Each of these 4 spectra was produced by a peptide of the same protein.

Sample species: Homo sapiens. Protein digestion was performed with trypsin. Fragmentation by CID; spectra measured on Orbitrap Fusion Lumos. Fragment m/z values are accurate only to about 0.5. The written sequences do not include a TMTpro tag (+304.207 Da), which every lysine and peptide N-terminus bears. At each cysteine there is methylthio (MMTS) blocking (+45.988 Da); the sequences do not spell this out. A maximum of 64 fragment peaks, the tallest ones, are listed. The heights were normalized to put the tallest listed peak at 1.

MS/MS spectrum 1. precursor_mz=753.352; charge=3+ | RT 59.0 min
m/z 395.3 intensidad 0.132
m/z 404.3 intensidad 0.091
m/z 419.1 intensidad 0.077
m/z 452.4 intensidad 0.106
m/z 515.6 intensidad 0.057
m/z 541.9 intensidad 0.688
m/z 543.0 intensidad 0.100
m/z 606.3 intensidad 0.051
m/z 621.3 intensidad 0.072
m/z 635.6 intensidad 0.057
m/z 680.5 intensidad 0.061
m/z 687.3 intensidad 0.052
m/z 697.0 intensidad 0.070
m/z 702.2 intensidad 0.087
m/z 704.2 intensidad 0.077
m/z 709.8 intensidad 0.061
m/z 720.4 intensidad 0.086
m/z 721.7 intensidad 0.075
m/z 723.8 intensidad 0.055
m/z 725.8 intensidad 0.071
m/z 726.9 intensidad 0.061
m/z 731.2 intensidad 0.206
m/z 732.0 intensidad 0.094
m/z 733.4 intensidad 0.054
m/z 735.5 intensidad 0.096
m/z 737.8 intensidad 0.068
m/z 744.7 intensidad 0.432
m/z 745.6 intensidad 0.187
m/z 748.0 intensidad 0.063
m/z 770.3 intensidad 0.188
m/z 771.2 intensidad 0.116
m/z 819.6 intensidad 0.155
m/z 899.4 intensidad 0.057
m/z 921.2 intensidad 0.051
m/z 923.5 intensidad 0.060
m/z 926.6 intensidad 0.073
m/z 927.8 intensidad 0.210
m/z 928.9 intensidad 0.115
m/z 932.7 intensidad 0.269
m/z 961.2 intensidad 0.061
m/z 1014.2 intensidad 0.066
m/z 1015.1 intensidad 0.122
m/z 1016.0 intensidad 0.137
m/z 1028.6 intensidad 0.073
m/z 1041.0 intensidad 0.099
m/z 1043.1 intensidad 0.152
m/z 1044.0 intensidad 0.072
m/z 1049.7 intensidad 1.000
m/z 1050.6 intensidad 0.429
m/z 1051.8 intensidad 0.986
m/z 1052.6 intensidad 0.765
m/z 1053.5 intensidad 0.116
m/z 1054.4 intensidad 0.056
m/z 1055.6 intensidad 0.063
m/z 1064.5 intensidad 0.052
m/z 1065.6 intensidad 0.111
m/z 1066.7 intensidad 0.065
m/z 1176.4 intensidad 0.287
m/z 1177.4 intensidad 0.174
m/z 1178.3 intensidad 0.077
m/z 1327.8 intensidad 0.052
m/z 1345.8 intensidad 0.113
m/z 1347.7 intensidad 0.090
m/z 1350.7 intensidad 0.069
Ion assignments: 541.9 = b4++ | 744.7 = b7++ | 1176.4 = y9+ | 932.7 = b10++ | 927.8 = y12++ | 770.3 = y6+ | 1177.4 = y9+ isotope | 819.6 = b8++ or b2-NH3+ | 395.3 = y3+ | 771.2 = y6+ isotope | 1065.6 = b4-NH3+ | 404.3 = b1+ | 419.1 = b2++ | 621.3 = y5+ | 1066.7 = b4-NH3+ isotope | 680.5 = b6++ | 961.2 = b11++ | 923.5 = b10-H2O++ | 899.4 = y7+
Hits:
* VKMDCQECPEGYR (very high, 99%)

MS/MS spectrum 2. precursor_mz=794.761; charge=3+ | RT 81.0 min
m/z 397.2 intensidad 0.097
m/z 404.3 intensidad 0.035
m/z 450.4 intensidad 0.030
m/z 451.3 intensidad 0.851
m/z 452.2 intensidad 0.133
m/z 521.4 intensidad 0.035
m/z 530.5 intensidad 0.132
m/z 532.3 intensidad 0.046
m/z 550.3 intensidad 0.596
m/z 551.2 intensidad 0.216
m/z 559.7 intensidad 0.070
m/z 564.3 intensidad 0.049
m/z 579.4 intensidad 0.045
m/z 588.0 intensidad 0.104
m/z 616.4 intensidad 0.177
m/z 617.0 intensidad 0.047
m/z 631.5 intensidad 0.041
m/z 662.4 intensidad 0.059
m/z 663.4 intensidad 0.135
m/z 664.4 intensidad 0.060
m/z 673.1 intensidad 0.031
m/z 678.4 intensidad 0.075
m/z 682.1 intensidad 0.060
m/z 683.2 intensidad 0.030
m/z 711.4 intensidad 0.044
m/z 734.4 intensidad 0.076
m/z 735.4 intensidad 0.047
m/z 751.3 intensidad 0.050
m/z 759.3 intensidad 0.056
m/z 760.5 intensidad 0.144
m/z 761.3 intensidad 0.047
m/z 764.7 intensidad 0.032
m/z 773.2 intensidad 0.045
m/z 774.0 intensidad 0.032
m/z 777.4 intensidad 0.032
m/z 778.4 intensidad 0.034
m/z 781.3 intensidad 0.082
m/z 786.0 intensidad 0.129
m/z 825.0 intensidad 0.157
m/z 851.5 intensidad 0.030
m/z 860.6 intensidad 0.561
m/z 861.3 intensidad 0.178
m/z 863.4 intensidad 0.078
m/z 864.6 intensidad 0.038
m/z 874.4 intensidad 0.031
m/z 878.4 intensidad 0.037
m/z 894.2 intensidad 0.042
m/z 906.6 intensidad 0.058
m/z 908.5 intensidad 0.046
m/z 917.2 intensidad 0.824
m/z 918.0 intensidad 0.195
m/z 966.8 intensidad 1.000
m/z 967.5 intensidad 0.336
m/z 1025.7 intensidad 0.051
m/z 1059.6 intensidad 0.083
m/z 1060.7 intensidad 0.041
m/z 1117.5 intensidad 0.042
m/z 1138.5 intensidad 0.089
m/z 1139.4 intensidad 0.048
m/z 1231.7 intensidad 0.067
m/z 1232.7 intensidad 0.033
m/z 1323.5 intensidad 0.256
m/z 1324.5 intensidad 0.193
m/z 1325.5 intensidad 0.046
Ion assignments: 966.8 = b15++ | 451.3 = y1+ | 917.2 = b14++ | 550.3 = y2+ | 860.6 = b13++ | 1323.5 = b9+ | 551.2 = y2+ isotope | 1324.5 = b9+ isotope | 825.0 = b12++ | 760.5 = b11++ | 663.4 = y3+ | 452.2 = y1+ isotope | 530.5 = y7++ | 588.0 = b8++ | 1059.6 = y7+ | 734.4 = y4+ | 664.4 = y3+ isotope | 662.4 = b9++ | 759.3 = b4+ | 751.3 = b11-H2O++ | 1117.5 = b7+ | 1060.7 = y7+ isotope | 404.3 = b1+ | 874.4 = b5+
Hits:
* VQVQDNEGCPVEALVK (very high, 99%)

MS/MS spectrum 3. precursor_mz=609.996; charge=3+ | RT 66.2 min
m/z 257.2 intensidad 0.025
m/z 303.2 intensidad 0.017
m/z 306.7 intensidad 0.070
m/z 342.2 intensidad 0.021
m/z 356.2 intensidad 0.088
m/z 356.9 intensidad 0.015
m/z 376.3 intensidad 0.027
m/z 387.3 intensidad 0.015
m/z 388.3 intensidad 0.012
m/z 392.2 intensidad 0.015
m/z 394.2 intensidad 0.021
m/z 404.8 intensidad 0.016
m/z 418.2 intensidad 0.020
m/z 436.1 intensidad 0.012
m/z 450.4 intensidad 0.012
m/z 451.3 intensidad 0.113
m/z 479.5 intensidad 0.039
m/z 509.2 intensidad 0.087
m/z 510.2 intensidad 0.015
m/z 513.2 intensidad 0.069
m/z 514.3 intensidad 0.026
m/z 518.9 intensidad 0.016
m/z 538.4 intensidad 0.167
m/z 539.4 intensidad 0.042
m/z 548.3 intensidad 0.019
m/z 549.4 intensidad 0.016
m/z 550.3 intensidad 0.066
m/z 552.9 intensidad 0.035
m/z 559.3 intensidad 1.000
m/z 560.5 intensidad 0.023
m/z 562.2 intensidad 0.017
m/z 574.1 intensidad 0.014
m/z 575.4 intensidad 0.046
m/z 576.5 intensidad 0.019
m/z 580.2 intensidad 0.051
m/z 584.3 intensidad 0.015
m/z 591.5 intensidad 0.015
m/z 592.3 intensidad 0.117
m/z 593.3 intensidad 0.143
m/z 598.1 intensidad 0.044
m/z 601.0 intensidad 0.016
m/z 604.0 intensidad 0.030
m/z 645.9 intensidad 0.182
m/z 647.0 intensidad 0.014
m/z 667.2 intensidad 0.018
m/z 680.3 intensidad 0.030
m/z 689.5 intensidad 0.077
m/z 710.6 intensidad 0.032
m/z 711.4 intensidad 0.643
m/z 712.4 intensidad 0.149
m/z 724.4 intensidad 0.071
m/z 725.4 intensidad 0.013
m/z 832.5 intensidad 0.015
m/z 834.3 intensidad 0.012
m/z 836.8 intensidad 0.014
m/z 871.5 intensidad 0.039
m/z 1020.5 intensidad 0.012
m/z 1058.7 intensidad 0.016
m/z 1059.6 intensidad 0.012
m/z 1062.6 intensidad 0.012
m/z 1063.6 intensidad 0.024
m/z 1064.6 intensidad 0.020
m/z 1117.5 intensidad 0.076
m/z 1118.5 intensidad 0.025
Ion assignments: 559.3 = y7++ | 711.4 = b4+ | 645.9 = b9++ | 538.4 = y2+ | 712.4 = b4+ isotope | 592.3 = y3-NH3+ | 451.3 = y1+ | 356.2 = b4++ | 689.5 = b10++ | 1117.5 = y7+ | 724.4 = y4+ | 306.7 = b3++ | 513.2 = b2+ | 550.3 = y7-H2O++ | 539.4 = y2+ isotope | 871.5 = y5+ | 552.9 = b7++ | 680.3 = b10-H2O++ | 604.0 = p-H2O+++ | 376.3 = b1+ | 514.3 = b2+ isotope | 257.2 = b2++ | 1118.5 = y7+ isotope | 725.4 = y4+ isotope
Hits:
* AHVVPCFDASK (very high, 99%)

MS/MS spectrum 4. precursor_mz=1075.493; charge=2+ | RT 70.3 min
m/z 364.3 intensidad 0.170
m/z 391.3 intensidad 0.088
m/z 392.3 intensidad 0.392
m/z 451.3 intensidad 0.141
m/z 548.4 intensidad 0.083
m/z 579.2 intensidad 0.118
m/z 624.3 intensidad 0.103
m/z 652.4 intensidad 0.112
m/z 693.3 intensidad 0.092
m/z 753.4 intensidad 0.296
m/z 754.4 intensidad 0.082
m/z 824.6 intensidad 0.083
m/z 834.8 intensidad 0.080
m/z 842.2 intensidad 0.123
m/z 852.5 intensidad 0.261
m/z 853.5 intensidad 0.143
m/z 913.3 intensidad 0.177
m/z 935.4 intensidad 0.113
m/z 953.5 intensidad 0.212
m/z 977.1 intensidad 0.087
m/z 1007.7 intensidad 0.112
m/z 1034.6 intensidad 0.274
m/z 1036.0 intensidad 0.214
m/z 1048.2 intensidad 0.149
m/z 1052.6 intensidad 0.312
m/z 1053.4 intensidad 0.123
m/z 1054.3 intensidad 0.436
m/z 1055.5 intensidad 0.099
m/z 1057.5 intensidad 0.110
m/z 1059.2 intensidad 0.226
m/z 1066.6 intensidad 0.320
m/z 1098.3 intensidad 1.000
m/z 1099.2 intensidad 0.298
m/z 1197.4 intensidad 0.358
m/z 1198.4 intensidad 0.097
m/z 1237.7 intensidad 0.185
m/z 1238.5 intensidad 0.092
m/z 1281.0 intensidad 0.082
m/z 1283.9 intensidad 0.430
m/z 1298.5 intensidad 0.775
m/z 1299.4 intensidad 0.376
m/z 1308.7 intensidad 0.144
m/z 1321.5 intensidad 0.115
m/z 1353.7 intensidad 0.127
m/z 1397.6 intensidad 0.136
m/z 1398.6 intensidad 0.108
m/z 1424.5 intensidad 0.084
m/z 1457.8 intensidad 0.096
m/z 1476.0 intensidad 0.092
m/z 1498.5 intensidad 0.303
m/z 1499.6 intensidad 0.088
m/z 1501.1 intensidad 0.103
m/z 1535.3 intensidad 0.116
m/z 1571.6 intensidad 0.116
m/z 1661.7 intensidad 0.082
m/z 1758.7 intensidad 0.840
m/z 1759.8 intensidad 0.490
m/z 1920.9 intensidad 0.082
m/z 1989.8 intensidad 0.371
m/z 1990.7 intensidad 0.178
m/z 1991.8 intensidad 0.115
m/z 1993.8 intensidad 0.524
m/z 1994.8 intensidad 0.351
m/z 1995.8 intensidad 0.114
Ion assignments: 1098.3 = y10+ | 1758.7 = y16+ | 1298.5 = y12+ | 1759.8 = y16+ isotope | 392.3 = b1+ | 1299.4 = y12+ isotope | 1197.4 = y11+ | 1066.6 = p-H2O++ | 1052.6 = b7+ | 1498.5 = y14+ | 1099.2 = y10+ isotope | 753.4 = b4+ | 1034.6 = b7-H2O+ | 852.5 = b5+ | 953.5 = b6+ | 1237.7 = b9+ | 913.3 = y8+ | 364.3 = a1+ | 1308.7 = b10+ | 853.5 = b5+ isotope | 1397.6 = y13+ | 842.2 = y7+ | 1053.4 = b7+ isotope | 579.2 = y5+ | 1571.6 = b12+ | 935.4 = b6-H2O+ | 652.4 = b3+ | 1398.6 = y13+ isotope | 624.3 = a3+ | 1198.4 = y11+ isotope | 1457.8 = b11+ | 1238.5 = b9+ isotope | 693.3 = y6+ | 1499.6 = y14+ isotope | 754.4 = b4+ isotope | 1661.7 = y15+
Hits:
* SPYTVTVGQACNPSACR (very high, 99%)

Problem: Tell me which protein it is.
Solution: Filamin-A (FLNA, P21333).